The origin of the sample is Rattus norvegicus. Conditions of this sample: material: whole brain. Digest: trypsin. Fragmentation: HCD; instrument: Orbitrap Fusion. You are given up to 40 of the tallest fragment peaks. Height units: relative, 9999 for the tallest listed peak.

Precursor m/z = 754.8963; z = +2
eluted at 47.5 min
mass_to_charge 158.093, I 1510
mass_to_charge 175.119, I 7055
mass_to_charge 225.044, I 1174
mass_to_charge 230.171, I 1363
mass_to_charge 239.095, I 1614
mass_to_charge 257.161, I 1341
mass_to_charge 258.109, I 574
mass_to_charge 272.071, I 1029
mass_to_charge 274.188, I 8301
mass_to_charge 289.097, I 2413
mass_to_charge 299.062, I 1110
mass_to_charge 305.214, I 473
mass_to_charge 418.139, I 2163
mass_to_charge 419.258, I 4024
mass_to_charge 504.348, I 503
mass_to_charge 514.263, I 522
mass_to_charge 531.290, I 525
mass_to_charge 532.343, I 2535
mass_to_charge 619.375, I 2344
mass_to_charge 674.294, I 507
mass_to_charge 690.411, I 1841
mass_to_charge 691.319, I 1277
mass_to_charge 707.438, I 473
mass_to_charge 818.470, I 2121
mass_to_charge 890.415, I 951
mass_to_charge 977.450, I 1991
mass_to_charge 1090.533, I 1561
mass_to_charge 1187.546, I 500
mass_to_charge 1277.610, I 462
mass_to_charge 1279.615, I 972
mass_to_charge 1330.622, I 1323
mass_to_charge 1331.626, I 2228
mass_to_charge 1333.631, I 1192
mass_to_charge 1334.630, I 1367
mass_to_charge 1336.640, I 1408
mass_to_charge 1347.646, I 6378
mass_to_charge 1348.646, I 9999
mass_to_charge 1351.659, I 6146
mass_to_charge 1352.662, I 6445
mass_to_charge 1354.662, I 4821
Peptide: [TMTpro]-NLSAQC[Carbamidomethyl]QEVR, 99%
Formula: C55[13C]7H106N18[15N]2O21S
Calculated mass: 1507.7738 Da
Explained intensity: 47%
Bond coverage: 8 of 9
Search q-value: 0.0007
From protein: Rho guanine nucleotide exchange factor 7 (Arhgef7, O55043)
Position in protein: 265-274
Measured neutral mass: 1507.778 Da
Fragment assignments: y(1)-NH3 = 158.093, y(1) = 175.119, y(2)-NH3 = 257.161, int. QE = 258.109, y(2) = 274.188, int. QC[Carbamidomethyl] = 289.097, intact tag = 305.214, int. C[Carbamidomethyl]QE = 418.139, b(1) = 419.258, a(2) = 504.348, y(4)-NH3 = 514.263, y(4) = 531.290, b(2) = 532.343, b(3) = 619.375, y(5)-NH3 = 674.294, b(4) = 690.411, y(5) = 691.319, b(5) = 818.470, y(7) = 890.415, y(8) = 977.450, y(9) = 1090.533